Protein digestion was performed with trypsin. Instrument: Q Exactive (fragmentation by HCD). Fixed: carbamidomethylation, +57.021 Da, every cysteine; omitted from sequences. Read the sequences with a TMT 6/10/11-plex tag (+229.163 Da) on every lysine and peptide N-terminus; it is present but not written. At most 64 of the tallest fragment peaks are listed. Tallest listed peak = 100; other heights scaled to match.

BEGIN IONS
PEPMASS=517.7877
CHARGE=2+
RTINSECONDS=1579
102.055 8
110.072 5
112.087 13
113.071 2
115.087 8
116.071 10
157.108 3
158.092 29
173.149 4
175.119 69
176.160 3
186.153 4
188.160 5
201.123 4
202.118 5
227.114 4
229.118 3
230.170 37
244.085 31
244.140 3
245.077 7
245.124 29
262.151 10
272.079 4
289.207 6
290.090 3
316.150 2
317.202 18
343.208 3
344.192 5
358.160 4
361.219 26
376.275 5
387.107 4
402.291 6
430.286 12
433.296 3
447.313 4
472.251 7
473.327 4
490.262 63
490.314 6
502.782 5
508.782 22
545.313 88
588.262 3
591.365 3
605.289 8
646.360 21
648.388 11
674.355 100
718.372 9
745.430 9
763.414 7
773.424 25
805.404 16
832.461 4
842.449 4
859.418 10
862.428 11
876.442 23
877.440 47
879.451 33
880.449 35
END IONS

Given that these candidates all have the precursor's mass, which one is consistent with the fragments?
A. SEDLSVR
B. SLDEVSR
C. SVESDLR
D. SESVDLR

Best fit: B

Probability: 99%
Labelled peaks: y1 175.119 | y2 262.151 | y3 361.219 | y4 490.262 | y5 605.289 | y6 718.372 | b1 317.202 | b2 430.286 | b3 545.313 | b4 674.355 | b5 773.424 | y1-H2O 157.108 | y1-NH3 158.092 | y2-H2O 244.140 | y2-NH3 245.124 | y3-H2O 343.208 | y3-NH3 344.192 | y4-H2O 472.251 | y5-NH3 588.262 | b6-H2O 842.449 | a1 289.207 | a2 402.291 | a4 646.360 | a5 745.430 | prec-H2O 2+ 508.782 | int. LD-CO 201.123 | int. LD 229.118 | int. DE 245.077 | int. EVS 316.150 | int. LDE 358.160 | imm E 102.055 | imm R-NH3 112.087 | tag ion 230.170